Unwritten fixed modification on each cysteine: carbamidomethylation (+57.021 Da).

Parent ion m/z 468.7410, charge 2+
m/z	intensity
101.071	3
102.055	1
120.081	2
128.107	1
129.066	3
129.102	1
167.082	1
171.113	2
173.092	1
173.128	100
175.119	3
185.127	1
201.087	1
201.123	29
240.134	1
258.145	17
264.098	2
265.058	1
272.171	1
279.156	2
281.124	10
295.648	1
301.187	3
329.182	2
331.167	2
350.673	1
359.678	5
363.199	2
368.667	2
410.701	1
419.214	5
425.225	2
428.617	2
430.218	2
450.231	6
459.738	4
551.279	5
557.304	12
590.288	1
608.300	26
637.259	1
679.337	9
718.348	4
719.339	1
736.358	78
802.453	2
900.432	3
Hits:
#1 SLGAGTSTSR, probability 99%
Modifications: none | Elemental formula: C36H65N13O16 | Calculated monoisotopic mass: 935.4672 Da | Precursor error: +0.2 ppm | Organism: Homo sapiens | Precursor neutral mass: 935.467 Da | Residues whose order the peaks leave open: T8-S9
Ion assignments: 173.13 = a2 | 736.36 = y8 | 201.12 = b2 | 608.30 = y6 | 258.15 = b3 | 679.34 = y7 | 450.23 = y4 | 551.28 = y5 | 359.68 = y8-H2O++ | 459.74 = parent-H2O++ | 718.35 = y8-H2O | 129.07 = GA internal | 175.12 = y1 | 301.19 = a4 | 101.07 = GA-CO internal | 329.18 = b4 | 425.23 = y9++ | 331.17 = y7-H2O++ | 363.20 = y3 | 171.11 = LG internal | 295.65 = y6-H2O++ | 240.13 = b3-H2O | 590.29 = y6-H2O

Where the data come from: organism=Homo sapiens. Spectra were acquired by HCD fragmentation.